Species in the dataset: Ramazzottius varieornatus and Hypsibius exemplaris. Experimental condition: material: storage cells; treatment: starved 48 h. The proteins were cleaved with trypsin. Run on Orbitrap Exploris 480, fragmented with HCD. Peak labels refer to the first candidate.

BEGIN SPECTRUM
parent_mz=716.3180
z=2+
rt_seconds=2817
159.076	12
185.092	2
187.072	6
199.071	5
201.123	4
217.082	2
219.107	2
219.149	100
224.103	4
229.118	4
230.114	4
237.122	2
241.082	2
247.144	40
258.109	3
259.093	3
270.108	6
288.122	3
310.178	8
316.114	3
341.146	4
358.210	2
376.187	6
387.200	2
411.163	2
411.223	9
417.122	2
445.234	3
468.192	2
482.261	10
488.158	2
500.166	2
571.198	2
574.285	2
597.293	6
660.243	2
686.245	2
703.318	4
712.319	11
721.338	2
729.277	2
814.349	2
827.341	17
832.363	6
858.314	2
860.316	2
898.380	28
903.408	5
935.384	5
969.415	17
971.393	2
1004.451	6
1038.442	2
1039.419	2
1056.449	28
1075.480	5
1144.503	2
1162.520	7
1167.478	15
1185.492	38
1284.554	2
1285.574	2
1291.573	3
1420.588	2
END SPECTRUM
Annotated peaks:
219.149	a2
247.144	b2
1185.492	y11
1056.449	y10
898.380	y8
827.341	y7
969.415	y9
1167.478	y11-H2O
159.076	SA internal
712.319	y6
482.261	y4
411.223	y3
310.178	y2
597.293	y5
270.108	ESA-H2O internal
376.187	b3
187.072	AD internal
199.071	ES-H2O internal
229.118	VE internal
230.114	SAA internal
201.123	VE-CO internal
288.122	ESA internal
258.109	AAD internal
1039.419	y10-NH3
1038.442	y10-H2O
217.082	ES internal
1284.554	y12
Match: FVESAADDDATYK
ID confidence: 99%
Lower-ranked matches: n/a
PTMs: none
Error: +0.9 ppm
Explained intensity: 79%
Bonds covered: 11 of 12
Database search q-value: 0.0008
Protein match: Ig-like domain-containing protein (RvY_01489-1, A0A1D1UK11)
Protein positions: 70-82
Cleavage: one end was not made by the enzyme
Order not shown by the fragments: Y12-K13